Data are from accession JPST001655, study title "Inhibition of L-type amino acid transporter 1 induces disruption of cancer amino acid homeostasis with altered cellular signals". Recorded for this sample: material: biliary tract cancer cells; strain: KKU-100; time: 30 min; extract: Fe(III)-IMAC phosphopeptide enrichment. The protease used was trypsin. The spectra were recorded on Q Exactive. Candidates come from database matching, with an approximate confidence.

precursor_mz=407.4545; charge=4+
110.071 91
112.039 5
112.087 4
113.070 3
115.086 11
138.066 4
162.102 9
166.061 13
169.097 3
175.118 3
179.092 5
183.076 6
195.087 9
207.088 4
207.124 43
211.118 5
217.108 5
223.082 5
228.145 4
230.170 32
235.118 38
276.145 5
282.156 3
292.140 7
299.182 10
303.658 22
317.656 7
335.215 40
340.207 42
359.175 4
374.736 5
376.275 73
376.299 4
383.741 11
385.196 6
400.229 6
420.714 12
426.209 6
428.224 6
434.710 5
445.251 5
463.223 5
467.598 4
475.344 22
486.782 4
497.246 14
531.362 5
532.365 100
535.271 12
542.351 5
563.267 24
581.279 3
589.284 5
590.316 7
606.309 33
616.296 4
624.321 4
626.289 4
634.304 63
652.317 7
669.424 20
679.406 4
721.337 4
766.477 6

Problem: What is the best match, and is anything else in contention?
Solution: [+42.0106]-SAARES[+79.9663]HPHGVK[+229.1629] (high)

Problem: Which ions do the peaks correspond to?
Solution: y1 = 376.275 | y2 = 475.344 | y3 = 532.365 | y4 = 669.424 | y4++ = 335.215 | y5 = 766.477 | y5++ = 383.741 | b4 = 428.224 | y7-H3PO4++ = 486.782 | b2-H2O = 183.076 | b6-H3PO4 = 626.289 | a4 = 400.229 | int(HG) = 195.087 | int(HP-CO) = 207.124 | int(AR) = 228.145 | int(HP) = 235.118 | int(PHG) = 292.140 | int(AAR) = 299.182 | imm. H = 110.071 | imm. R-NH3 = 112.087 | whole tag = 230.170